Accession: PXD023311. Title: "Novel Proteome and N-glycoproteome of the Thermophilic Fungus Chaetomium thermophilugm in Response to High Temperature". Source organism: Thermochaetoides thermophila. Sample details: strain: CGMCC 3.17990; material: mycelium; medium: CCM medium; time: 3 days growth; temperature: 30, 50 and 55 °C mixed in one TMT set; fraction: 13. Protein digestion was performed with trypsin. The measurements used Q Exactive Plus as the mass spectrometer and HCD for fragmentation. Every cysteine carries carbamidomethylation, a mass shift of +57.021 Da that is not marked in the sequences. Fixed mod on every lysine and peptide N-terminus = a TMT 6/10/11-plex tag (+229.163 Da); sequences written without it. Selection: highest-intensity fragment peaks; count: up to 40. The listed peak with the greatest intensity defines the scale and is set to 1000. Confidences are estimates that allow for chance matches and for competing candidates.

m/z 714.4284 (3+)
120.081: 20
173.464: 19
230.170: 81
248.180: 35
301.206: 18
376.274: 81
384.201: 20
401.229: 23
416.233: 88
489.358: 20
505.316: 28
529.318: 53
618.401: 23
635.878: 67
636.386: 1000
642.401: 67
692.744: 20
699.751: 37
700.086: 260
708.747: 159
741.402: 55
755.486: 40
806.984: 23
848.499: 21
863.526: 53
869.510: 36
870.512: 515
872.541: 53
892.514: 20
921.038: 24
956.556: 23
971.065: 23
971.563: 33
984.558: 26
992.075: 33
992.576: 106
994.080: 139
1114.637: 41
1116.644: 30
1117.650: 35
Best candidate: ADILIDPFRPGVLEK
Reliability: confident, 99%
Mods: only the fixed ones; Formula: C94[13C]8H167N21[15N]2O26; Calculated monoisotopic mass: 2140.2662 Da; Precursor mass error: -1.3 ppm; Explained intensity: 68%; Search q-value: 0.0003; From protein: Alpha-methylacyl-CoA racemase-like protein (CTHT_0061800, G0SFE9); Protein's organism: Chaetomium thermophilum; Observed mass: 2140.263 Da; Order not shown by the fragments: P7-F8, R9-V12
Peak identities:
m/z 376.274: y1
m/z 505.316: y2
m/z 618.401: y3
m/z 636.386: y9^2
m/z 806.984: y12^2
m/z 863.526: y13^2
m/z 921.038: y14^2
m/z 301.206: b1
m/z 416.233: b2
m/z 529.318: b3
m/z 642.401: b4
m/z 755.486: b5
m/z 870.512: b6
m/z 1114.637: b8
m/z 708.747: precursor-NH3^3
m/z 401.229: PFR internal
m/z 120.081: immonium F
m/z 230.170: intact tag